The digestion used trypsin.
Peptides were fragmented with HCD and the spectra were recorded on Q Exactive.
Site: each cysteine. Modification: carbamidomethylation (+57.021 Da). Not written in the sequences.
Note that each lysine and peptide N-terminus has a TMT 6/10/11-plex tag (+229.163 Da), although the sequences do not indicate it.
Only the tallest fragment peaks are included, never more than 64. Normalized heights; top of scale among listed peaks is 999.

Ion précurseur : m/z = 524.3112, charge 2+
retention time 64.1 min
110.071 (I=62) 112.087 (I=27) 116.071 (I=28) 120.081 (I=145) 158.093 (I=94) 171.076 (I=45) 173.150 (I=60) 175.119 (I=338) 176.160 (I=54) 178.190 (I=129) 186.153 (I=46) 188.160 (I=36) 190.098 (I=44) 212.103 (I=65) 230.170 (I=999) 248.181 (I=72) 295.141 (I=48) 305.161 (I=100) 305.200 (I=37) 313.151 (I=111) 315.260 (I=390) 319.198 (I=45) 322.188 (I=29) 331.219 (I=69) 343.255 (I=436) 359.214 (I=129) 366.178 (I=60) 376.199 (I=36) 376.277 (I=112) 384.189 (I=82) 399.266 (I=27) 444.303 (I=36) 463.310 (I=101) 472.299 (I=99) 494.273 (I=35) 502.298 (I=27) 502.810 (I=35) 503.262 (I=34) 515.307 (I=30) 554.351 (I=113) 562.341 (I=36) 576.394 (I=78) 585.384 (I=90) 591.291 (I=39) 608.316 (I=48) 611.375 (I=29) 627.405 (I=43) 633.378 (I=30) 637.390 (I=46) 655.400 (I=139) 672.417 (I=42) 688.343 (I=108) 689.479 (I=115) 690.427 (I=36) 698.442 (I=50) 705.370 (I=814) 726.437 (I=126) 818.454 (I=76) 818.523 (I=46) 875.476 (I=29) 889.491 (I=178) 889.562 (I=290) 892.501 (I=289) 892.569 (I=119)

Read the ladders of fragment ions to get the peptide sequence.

In neutral form, the 2+ precursor at m/z 524.3112 has a mass of 1046.608 Da.

In the y series, reading runs from the C-terminus and begins at water plus a proton (19.018):
y1 175.119: +156.101 = R
y2 322.188: +147.069 = F
y4 494.273: +172.085 = perhaps A + T (order unknown)
y5 608.316: +114.043 = N
y6 705.370: +97.054 = P
The whole peptide (MH+) lies 342.25 above the last y ion, matching L/I with the terminal +229.16

Stepping through the b ions from the N-terminus, beginning from a proton (1.007):
b1 343.255: +342.248 = L/I with the terminal +229.16
b3 554.351: +211.096 = perhaps N + P (order unknown)
b4 655.400: +101.049 = T
b5 726.437: +71.037 = A
MH+ minus water minus the last b ion: 303.17 = perhaps F + R (order unknown)

This spectrum was matched to IPNTAFR, which has a computed mass of 1046.608 Da. The mass differences alone cannot distinguish L from I.

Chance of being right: 0.99
Assigned peaks: Imm-R-NH3 = 112.09, Imm-F = 120.08, y1-NH3 = 158.09, y1 = 175.12, PN internal = 212.10, cleaved tag = 230.17, PNT-H2O internal = 295.14, y2-NH3 = 305.16, PNT internal = 313.15, a1 = 315.26, y2 = 322.19, b1 = 343.26, y3-NH3 = 376.20, PNTA internal = 384.19, y4 = 494.27, precursor-H2O^2 = 515.31, b3 = 554.35, y5-NH3 = 591.29, y5 = 608.32, a4 = 627.41, b4-H2O = 637.39, b4 = 655.40, y6-NH3 = 688.34, a5 = 698.44, y6 = 705.37, b5 = 726.44